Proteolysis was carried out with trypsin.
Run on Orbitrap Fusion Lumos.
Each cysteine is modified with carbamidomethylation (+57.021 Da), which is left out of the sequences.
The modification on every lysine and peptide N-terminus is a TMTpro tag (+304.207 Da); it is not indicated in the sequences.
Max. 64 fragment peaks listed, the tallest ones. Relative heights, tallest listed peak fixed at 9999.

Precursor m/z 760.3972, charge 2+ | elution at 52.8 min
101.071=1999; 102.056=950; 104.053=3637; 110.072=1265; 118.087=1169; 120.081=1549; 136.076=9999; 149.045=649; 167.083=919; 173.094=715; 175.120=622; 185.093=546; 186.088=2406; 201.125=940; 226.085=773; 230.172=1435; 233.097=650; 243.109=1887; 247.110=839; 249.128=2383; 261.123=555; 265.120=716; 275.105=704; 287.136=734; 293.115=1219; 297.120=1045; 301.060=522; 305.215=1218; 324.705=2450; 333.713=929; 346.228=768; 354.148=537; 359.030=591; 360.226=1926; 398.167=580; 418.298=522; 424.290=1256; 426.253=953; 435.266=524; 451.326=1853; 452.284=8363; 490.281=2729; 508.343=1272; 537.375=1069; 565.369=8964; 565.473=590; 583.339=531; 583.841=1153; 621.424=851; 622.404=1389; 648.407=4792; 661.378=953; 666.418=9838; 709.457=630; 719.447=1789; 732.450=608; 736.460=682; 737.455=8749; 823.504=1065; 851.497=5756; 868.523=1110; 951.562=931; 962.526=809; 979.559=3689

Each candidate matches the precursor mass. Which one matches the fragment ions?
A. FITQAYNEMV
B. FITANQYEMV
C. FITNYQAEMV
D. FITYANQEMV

FITANQYEMV, option B.

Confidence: 99%
Assignments: 101.071 immonium Q | 102.056 immonium E | 104.053 immonium M | 118.087 y1 | 120.081 immonium F | 136.076 immonium Y | 173.094 internal-TA | 186.088 internal-AN | 243.109 internal-NQ | 249.128 y2 | 265.120 internal-YE-CO | 275.105 internal-YE-H2O | 287.136 internal-TAN | 293.115 internal-YE | 305.215 whole tag | 424.290 a1 | 452.284 b1 | 537.375 a2 | 565.369 b2 | 648.407 b3-H2O | 666.418 b3 | 709.457 a4 | 719.447 b4-H2O | 737.455 b4 | 823.504 a5 | 851.497 b5 | 951.562 a6 | 962.526 b6-NH3 | 979.559 b6